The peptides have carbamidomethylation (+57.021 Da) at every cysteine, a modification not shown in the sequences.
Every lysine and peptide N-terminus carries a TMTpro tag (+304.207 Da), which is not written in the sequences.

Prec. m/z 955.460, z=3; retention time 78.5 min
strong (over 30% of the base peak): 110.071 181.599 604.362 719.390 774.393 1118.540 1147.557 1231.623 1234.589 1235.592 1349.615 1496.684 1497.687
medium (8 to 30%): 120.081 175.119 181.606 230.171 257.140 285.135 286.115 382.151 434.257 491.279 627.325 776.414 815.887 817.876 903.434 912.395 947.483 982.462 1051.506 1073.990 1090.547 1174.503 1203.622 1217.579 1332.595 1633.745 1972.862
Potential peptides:
1. EGLN[+0.9840]GGGGGGGIHFDSPFEFGFTFR (99%)
Modifications: deamidation on N4
Calculated mass: 2863.3526 Da
Backbone bonds with an ion: 16 of 24
From protein: DnaJ homolog subfamily B member 6 (Dnajb6, O54946)
Neutral mass: 2863.358 Da
Residues the ladder does not order: P17-F18, G21-F24
Interpreted peaks: 110.071 = immonium H, 120.081 = immonium F, 175.119 = y1, 257.140 = internal HF-CO, 285.135 = internal HF, 434.257 = b1, 491.279 = b2, 604.362 = b3, 627.325 = y5, 719.390 = b4, 774.393 = y6, 776.414 = b5, 815.887 = b15^2, 903.434 = y7, 947.483 = b8, 1090.547 = a11, 1118.540 = b11, 1147.557 = y9, 1203.622 = a12, 1231.623 = b12, 1234.589 = y10, 1235.592 = y10 13C, 1332.595 = y11-NH3, 1349.615 = y11, 1496.684 = y12, 1497.687 = y12 13C, 1633.745 = y13

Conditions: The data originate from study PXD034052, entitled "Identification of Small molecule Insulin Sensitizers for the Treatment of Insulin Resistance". Species sampled: Mus musculus. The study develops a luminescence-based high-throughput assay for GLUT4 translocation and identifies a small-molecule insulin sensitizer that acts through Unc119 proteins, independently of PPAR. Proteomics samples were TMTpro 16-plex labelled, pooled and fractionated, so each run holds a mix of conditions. Sample details: multiplex: pooled TMTpro-16plex channels of mixed experimental conditions. Digestion: trypsin. Acquisition: HCD on Orbitrap Eclipse.